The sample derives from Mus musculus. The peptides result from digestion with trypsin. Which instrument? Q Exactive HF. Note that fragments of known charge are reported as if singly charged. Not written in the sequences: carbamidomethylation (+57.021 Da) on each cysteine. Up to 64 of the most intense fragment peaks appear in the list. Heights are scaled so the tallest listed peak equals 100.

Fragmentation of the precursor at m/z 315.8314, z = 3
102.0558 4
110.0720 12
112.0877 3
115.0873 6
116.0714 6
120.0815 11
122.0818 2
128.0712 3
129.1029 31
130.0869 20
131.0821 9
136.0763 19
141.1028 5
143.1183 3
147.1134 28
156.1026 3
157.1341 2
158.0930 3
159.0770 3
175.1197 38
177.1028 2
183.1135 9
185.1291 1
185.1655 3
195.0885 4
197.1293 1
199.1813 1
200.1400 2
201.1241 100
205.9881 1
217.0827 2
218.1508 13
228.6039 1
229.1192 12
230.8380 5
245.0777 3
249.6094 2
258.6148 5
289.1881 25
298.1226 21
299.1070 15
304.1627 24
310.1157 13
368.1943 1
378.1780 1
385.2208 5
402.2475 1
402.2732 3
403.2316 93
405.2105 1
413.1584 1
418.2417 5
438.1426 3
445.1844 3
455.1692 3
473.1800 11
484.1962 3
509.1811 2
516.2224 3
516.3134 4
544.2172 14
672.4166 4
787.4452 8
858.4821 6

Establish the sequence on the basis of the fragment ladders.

Precursor m/z 315.8314 at 3+ works out to 944.472 Da neutral mass.

The y ions, taken from the C-terminus, build up from water plus a proton (19.018):
y1 147.1134: +128.0956 = K
y2 218.1508: +71.0374 = A
y3 289.1881: +71.0373 = A
y4 402.2732: +113.0851 = L/I
Gap between the last y ion and the whole peptide (MH+): 543.21 = residues not identified by this step

b series (read from the N-terminus; start 1.007, a proton):
b ion 310.1157: +309.1084 = residues not identified by this step
b ion 473.1800: +163.0643 = Y
b ion 544.2172: +71.0372 = A

These singly charged ions give only part of the sequence: [309.1084 Da]YALAAK. Read L as L or I.

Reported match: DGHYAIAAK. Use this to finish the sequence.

309.1084: DGH, 309.107 by calculation
The peptide's calculated mass is 944.472 Da.

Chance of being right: 99%
Interpreted peaks:
ion	m/z
immonium H	110.0720
y1-H2O	129.1029
y1-NH3	130.0869
immonium Y	136.0763
y1	147.1134
y2-H2O	200.1400
y2-NH3	201.1241
y2	218.1508
y3	289.1881
b3	310.1157
y4	402.2732
a4	445.1844
b4-H2O	455.1692
b4	473.1800
a5	516.2224
b5	544.2172